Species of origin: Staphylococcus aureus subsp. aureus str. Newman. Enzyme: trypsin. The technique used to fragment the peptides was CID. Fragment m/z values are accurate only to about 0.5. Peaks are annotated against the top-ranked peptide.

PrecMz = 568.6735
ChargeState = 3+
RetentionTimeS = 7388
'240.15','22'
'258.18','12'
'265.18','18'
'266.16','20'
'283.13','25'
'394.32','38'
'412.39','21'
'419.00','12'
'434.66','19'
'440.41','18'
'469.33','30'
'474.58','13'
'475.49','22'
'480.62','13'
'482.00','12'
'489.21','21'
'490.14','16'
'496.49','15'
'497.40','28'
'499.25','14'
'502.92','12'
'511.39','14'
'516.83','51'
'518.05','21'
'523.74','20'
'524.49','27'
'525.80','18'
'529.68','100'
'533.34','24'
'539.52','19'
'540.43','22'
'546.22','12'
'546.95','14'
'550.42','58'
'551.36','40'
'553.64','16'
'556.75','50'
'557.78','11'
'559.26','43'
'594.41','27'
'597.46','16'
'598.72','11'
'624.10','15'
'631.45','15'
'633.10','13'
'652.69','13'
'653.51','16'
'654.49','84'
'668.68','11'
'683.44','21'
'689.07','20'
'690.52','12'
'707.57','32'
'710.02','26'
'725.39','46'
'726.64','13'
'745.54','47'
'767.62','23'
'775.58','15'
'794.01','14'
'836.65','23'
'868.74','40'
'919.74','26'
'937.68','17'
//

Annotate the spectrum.
y4 (440.41), y5 +V (539.52), y6 +D (654.49), y7 +L (767.62), y8 +T (868.74), b6 (594.41), b7 +L (707.57), b8 +E (836.65), b8++ (419.00), b9 +T (937.68), b9++ (469.33), b12++ +LDV (633.10), b13++ +T (683.44), b15++ +AL (775.58), b7-NH3 (690.52), b10-H2O++ (516.83)

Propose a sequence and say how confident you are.
VPIVANLETLDVTALK(+8)
Confidence: 99%

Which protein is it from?
ATP-dependent Clp protease ATP-binding subunit ClpX (clpX, A6QHK8), residues 302 to 317.

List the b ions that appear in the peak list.
b6, b7, b8, b9, b12, b13 and b15.

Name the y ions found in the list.
y4, y5, y6, y7 and y8.